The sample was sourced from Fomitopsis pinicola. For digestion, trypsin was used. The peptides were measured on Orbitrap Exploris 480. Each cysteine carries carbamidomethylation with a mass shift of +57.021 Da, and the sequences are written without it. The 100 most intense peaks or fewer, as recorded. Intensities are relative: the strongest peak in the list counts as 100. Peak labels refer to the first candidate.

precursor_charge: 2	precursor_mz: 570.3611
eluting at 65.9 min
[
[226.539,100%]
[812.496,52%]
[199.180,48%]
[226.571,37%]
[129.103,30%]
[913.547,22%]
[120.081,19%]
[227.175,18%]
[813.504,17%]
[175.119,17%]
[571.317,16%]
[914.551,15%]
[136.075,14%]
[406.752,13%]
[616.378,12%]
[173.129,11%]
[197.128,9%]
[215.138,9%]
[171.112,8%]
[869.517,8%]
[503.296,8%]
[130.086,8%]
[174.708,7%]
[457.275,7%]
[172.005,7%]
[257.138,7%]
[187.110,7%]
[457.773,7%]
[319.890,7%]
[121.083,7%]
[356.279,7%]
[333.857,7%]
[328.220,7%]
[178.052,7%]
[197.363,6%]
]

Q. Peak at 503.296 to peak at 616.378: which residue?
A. Measured gap 113.082 versus residue mass 113.084: a match to leucine or isoleucine (L/I).

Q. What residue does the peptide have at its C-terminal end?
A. The residue is arginine (R).

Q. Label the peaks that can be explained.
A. 175.12 y1, 503.30 y4, 616.38 y5, 812.50 y7, 406.75 y7^2, 913.55 y8, 457.28 y8^2, 227.18 b2, 328.22 b3, 199.18 a2, 457.77 y8^2 iso1, 813.50 y7 iso1, 914.55 y8 iso1

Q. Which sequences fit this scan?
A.
1) LITPVLNITR	99%

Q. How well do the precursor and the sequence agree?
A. Compared with the calculated m/z (570.3610), the error amounts to +0.2 ppm.

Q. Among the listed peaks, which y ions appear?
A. y1, y4, y5, y7 and y8.

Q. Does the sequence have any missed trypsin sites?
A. It has none.